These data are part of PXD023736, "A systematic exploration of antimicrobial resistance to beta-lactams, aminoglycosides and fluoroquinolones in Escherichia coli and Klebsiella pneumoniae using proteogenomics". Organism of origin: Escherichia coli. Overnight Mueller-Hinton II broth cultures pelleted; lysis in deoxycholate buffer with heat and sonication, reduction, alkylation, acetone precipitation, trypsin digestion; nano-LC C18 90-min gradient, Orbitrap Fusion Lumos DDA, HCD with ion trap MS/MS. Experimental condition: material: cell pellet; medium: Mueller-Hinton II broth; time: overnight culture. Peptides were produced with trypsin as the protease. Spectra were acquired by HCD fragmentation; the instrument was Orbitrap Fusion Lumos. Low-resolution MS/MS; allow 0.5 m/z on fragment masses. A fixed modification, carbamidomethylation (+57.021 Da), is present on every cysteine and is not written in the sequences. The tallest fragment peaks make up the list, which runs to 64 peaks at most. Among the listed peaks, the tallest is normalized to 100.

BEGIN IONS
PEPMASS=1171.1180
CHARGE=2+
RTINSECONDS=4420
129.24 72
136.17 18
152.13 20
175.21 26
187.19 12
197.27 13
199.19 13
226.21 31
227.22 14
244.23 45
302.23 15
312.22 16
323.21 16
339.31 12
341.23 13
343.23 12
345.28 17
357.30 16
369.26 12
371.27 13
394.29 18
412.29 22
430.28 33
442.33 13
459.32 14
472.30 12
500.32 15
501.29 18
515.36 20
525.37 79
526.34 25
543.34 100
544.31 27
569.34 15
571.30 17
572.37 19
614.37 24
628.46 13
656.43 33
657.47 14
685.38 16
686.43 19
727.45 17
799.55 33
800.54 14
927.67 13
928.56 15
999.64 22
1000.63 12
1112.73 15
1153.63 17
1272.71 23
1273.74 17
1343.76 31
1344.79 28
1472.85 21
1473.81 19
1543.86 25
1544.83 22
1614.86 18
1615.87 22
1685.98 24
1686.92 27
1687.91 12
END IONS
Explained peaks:
y1 +R: 175.21
y3 +AV: 345.28
y4 +N: 459.32
y5 +L: 572.37
y6 +N: 686.43
y7 +L: 799.55
y8 +E: 928.56
y9 +A: 999.64
y10 +I: 1112.73
y11 +C: 1272.71
y12 +A: 1343.76
y13 +E: 1472.85
y14 +A: 1543.86
y15 +A: 1614.86
y16 +A: 1685.98
b2 +AD: 187.19
b3 +D: 302.23
b4 +K: 430.28
b5 +L: 543.34
b6 +I: 656.43
b7 +A: 727.45
y4-NH3: 442.33
b4-H2O: 412.29
b5-H2O: 525.37
a5: 515.36
a6: 628.46
b5 isotope: 544.31
b6 isotope: 657.47
y7 isotope: 800.54
y9 isotope: 1000.63
y11 isotope: 1273.74
y12 isotope: 1344.79
y13 isotope: 1473.81
y14 isotope: 1544.83
y15 isotope: 1615.87
y16 isotope: 1686.92
Peptide call: ADDKLIAAAEACIAELNLNAVR
Reliability: near certain
Elemental formula: C99H169N29O34S
Precursor mass error: +4.6 ppm
Bonds covered: 19 of 21
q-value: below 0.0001
Protein match: 5'-methylthioadenosine/S-adenosylhomocysteine nucleosidase (mtnN, P0AF14)
Location: 121-142
Observed mass: 2340.221 Da